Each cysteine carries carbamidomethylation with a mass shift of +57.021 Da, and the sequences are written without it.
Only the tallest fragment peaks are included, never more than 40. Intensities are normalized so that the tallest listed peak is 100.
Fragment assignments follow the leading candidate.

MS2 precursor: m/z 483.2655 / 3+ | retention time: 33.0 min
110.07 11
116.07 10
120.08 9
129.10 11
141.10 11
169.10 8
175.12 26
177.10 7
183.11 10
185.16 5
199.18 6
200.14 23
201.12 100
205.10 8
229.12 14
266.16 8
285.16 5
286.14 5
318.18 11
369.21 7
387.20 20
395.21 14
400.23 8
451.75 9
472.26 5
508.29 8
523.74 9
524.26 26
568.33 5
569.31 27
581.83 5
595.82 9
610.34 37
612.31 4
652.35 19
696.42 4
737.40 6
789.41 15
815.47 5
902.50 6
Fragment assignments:
110.07	imm(H)
120.08	imm(F)
175.12	y1
177.10	int(GF-CO)
201.12	a2
205.10	int(GF)
229.12	b2
266.16	int(HK)
286.14	b3
318.18	int(LGF)
387.20	y3
395.21	y6^2
451.75	y7^2
508.29	y8^2
524.26	y4
581.83	y9^2
610.34	y10^2
652.35	y5
789.41	y6
902.50	y7
First choice: DLGFLLHKHPDR
Conf.: very strong
Calculated monoisotopic mass: 1446.7732 Da
Mass error: +1.0 ppm
Intensity explained: 67%
Bonds covered: 9 of 11
Source protein: Small RNA 2'-O-methyltransferase (FRAAL0279, Q0RTY9)
Protein positions: 22-33
Species: Frankia alni
Observed mass: 1446.775 Da
Stretches of unproven order: D1-L2, P10-D11

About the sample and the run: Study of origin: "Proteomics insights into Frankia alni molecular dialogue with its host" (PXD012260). Material from Frankia alni ACN14a was analysed. The sample: strain: ACN14a. Digest: trypsin. Spectra from Q Exactive.